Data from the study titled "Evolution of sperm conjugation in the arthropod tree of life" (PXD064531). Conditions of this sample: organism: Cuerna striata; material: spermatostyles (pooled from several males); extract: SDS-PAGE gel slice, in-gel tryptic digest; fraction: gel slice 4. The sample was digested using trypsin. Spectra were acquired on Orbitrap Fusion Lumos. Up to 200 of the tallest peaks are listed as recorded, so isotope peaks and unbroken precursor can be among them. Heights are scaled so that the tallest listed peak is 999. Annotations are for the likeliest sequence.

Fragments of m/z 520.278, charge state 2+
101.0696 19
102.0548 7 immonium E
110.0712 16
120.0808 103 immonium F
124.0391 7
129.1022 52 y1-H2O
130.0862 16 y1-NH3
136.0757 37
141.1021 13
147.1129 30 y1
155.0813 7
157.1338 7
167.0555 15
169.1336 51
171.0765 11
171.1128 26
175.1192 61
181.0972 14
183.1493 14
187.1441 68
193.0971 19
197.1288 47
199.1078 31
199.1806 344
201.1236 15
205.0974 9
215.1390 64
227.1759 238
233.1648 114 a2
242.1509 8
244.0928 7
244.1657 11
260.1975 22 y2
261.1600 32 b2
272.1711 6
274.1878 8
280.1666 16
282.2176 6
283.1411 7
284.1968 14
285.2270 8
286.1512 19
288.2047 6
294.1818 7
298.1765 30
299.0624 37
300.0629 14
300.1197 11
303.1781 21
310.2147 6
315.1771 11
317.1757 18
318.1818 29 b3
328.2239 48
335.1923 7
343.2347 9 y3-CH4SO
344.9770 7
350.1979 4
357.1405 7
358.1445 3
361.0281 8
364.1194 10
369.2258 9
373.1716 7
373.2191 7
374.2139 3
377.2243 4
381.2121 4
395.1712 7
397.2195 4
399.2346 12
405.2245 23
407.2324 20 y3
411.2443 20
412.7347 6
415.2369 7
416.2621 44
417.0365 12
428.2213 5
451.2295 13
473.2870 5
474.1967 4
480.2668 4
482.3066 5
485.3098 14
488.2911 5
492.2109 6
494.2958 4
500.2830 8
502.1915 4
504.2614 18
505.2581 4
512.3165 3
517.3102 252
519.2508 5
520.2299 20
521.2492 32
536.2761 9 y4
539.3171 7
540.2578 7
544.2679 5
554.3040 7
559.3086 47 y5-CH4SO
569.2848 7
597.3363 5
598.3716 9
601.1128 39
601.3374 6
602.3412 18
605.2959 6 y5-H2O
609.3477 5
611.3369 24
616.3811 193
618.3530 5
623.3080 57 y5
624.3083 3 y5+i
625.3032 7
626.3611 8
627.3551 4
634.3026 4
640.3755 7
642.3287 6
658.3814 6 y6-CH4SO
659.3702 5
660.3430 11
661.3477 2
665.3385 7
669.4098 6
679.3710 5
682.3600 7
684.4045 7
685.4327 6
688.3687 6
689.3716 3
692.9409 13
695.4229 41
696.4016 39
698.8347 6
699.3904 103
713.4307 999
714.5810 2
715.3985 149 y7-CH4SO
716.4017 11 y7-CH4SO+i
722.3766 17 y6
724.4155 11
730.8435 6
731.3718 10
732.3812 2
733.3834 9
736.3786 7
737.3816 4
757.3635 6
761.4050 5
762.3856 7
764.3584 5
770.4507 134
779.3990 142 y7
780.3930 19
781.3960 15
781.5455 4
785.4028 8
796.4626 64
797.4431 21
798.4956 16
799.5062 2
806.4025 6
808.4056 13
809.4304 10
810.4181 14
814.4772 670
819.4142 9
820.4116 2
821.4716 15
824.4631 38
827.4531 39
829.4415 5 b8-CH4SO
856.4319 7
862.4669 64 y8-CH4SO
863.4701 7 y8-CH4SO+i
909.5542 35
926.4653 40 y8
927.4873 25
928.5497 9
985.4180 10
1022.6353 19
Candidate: IFGVSEM[Oxidation]LK (probable, 90%)
Modified residues: oxidation on M7
Theoretical neutral mass: 1038.5420 Da
Matched intensity: 17%
Bond coverage: 8 of 8
Residues whose order the peaks leave open: none